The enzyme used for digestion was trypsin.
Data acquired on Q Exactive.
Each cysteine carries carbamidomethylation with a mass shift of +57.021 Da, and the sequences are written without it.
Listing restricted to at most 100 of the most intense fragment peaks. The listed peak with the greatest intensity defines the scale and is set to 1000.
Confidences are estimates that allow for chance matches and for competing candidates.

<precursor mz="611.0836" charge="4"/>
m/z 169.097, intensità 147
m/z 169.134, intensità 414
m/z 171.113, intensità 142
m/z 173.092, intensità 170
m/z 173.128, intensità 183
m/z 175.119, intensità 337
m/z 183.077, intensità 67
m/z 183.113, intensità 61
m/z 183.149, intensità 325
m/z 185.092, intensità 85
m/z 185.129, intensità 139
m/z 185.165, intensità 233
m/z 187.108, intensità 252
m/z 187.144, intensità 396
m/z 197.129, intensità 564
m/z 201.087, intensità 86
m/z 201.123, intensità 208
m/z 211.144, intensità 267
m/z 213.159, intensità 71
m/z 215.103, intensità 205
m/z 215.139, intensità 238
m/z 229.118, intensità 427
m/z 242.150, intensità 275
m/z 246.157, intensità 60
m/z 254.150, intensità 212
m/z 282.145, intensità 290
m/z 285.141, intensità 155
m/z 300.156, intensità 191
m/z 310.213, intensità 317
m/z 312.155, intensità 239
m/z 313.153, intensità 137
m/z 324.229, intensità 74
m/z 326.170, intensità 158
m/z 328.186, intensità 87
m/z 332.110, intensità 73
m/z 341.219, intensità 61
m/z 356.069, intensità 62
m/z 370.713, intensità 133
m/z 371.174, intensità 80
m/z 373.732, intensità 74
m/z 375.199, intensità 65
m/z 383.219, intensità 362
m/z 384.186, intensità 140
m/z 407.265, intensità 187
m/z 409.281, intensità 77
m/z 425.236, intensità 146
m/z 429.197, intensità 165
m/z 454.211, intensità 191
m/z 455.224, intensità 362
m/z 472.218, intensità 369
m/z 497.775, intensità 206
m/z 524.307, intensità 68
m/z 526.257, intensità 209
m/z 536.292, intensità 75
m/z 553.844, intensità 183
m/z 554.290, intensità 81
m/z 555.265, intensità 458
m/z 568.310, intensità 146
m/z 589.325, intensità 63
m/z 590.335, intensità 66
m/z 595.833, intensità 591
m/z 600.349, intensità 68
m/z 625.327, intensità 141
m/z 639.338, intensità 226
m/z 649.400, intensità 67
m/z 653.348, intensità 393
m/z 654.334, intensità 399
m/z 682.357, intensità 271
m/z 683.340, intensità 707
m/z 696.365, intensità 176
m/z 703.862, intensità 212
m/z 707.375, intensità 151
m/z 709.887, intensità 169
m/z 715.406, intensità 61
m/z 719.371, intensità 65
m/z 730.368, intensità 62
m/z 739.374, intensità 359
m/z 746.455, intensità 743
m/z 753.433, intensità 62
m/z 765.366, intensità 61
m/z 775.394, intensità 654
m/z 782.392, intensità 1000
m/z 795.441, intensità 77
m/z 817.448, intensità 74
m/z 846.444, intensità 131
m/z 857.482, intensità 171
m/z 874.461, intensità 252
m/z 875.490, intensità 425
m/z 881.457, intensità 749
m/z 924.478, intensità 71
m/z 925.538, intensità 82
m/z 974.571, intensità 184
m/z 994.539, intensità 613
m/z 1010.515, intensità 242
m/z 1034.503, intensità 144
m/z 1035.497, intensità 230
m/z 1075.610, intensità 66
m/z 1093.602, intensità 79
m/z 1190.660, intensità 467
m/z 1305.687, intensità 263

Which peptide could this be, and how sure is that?
AAVPASGAALDVLDPVLVQVGDHAR
Estimated confidence: secure

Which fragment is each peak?
175.119 [y1] | 242.150 [b3] | 246.157 [y2] | 310.213 [int PVL] | 312.155 [int DPV] | 313.153 [int PASG] | 326.170 [int LDP] | 328.186 [int LDV] | 341.219 [int LVQ] | 383.219 [y3] | 384.186 [int PASGA] | 409.281 [int PVLV] | 425.236 [int VLDP] | 455.224 [int PASGAA] | 497.775 [y9^2] | 554.290 [b7] | 555.265 [y5] | 595.833 [y11^2] | 625.327 [b8] | 653.348 [y12^2] | 654.334 [y6] | 696.365 [b9] | 709.887 [y13^2] | 765.366 [y7-NH3] | 782.392 [y7] | 881.457 [y8] | 924.478 [b11] | 994.539 [y9] | 1075.610 [y10-H2O] | 1093.602 [y10] | 1190.660 [y11] | 1305.687 [y12]
Looks chimeric with: EAVEPLITLATDDTVEPFLNKK [z=4] - 201.087 [b2] | 300.156 [b3] | 429.197 [b4] | 639.338 [b6] | 649.400 [y5] | 746.455 [y6] | 974.571 [y8]